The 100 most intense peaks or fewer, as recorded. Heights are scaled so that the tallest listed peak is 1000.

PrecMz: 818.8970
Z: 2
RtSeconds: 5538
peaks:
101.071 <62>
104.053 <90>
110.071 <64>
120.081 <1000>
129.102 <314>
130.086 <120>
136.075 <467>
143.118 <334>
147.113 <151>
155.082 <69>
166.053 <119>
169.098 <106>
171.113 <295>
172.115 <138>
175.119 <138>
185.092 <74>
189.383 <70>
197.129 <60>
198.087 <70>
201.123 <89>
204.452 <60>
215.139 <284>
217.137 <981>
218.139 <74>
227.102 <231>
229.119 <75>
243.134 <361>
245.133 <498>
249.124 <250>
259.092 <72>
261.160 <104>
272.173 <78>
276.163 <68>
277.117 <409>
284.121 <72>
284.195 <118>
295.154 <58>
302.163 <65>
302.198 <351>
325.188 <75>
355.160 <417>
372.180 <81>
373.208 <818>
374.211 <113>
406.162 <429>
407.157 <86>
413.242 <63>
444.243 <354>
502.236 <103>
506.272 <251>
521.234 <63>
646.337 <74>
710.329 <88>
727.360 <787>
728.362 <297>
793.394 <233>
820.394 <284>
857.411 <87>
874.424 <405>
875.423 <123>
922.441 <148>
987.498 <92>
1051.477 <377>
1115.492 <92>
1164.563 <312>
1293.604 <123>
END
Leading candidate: MIFEEIFPGEAPEK, high, 99%
Modifications: none
Elemental formula: C76H113N15O23S
Precursor mass error: -3.7 ppm
Share of listed intensity explained: 64%
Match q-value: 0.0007
Source protein: asparagine synthase (glutamine-hydrolyzing) (PTTT1_LOCUS26510, A0A8J9X5K3)
Position in protein: 296-309
Measured neutral mass: 1635.779 Da
Order not fixed by the main ion series: M1-I2, F3-E4, P8-E10, P12-E13
Fragment matches: y1 (147.11), y3 (373.21), y4 (444.24), y7 (727.36), y8 (874.42), y9 (987.50), b2 (245.13), b4 (521.23), y1-H2O (129.10), y1-NH3 (130.09), y7-NH3 (710.33), y8-NH3 (857.41), a2 (217.14), PG internal (155.08), AP internal (169.10), EI-CO internal (215.14), PE internal (227.10), EI internal (243.13), FE-CO internal (249.12), EE internal (259.09), IF internal (261.16), FE internal (277.12), PGE internal (284.12), PGEA internal (355.16), FEE internal (406.16), immonium M (104.05), immonium F (120.08), a2 13C (218.14), y3 13C (374.21), y7 13C (728.36), y8 13C (875.42)

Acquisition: Material from Phaeodactylum tricornutum was analysed. Experimental condition: strain: Pt1 CCMP2561; material: cells; time: 7 days. For digestion, trypsin was used. MS/MS on Q Exactive HF, fragmentation by HCD.